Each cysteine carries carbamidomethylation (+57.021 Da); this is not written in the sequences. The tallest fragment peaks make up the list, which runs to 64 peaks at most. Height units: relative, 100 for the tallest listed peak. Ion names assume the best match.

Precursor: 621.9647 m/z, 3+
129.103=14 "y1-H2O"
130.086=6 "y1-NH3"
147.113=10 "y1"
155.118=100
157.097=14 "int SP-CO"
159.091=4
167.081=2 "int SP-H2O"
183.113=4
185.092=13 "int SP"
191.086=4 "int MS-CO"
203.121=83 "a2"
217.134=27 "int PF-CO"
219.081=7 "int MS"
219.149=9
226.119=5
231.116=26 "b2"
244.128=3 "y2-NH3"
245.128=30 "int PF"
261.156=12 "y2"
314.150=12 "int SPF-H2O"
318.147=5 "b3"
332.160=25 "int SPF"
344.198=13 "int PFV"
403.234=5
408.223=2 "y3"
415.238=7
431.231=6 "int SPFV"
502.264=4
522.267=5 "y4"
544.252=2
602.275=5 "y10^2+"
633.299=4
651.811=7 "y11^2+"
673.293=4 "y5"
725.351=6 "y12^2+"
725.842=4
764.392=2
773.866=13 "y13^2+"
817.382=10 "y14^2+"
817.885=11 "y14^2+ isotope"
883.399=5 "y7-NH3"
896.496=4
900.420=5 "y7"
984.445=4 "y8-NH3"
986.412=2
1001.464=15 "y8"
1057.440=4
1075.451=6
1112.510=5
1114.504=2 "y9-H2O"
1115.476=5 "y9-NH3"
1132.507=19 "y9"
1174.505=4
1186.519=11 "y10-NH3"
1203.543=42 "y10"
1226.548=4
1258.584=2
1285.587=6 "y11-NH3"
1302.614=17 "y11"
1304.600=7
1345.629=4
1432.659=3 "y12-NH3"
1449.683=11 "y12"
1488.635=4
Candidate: VMSPFVAMTNIENFNK with a sodium ion in place of a proton (+21.982 Da) (unlocalised) 0.90
Protein: Calponin-homology (CH) domain-containing protein (DPMN_010357, A0A9D4S1G5)
Location: 91-106
Protein's organism: Dreissena polymorpha

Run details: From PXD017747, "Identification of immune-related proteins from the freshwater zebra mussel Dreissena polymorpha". The sample originates from Dreissena polymorpha. enzyme=trypsin. MS used: Q Exactive HF.